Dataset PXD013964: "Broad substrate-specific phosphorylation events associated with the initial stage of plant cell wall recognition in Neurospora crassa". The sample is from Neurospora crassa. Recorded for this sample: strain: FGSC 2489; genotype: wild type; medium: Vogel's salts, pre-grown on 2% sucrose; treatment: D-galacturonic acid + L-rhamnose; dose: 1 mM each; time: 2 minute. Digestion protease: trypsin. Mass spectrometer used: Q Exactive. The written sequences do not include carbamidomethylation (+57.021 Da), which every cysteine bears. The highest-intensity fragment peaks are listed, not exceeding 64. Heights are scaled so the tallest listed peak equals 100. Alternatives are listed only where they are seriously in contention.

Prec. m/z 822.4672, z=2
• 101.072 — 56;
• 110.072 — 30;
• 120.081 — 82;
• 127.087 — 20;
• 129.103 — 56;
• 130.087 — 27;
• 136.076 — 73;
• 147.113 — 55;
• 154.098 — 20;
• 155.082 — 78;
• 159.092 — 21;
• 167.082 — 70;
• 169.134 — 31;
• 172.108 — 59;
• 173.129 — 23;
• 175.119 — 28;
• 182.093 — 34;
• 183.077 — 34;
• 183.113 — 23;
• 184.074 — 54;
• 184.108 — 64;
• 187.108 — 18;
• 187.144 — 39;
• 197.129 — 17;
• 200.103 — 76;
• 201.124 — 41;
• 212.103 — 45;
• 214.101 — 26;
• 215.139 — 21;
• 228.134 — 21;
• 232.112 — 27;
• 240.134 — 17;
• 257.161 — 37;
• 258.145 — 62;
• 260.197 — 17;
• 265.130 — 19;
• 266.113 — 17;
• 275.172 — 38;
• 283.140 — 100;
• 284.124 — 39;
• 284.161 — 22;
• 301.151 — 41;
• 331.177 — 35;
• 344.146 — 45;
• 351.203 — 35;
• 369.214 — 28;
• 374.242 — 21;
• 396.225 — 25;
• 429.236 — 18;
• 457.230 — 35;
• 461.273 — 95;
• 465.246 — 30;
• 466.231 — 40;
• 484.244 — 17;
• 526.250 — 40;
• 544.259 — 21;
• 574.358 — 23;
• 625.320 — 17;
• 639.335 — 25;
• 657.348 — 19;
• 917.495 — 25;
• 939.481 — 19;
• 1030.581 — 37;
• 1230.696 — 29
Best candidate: QATISILDDLISVQK
Conf.: firm
Competing matches: none
Mods: none
Monoisotopic mass: 1642.9142 Da
Precursor mass error: +3.5 ppm
Matched intensity: 47%
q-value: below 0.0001
Taxon: Neurospora crassa
Order not shown by the fragments: Q1-A2, S5-I6, D8-L10
Annotated peaks: [(101.07, "a1"), (129.10, "y1-18"), (130.09, "y1-17"), (147.11, "y1"), (172.11, "a2"), (182.09, "b2-18"), (183.08, "b2-17"), (200.10, "b2"), (257.16, "y2-18"), (258.15, "y2-17"), (275.17, "y2"), (283.14, "b3-18"), (284.12, "b3-17"), (301.15, "b3"), (344.15, "internal-LDD"), (374.24, "y3"), (396.23, "b4-18"), (429.24, "internal-SILD"), (457.23, "internal-ILDD"), (461.27, "y4"), (484.24, "b5-17"), (574.36, "y5"), (917.50, "y8"), (939.48, "b9-18"), (1030.58, "y9"), (1230.70, "y11")]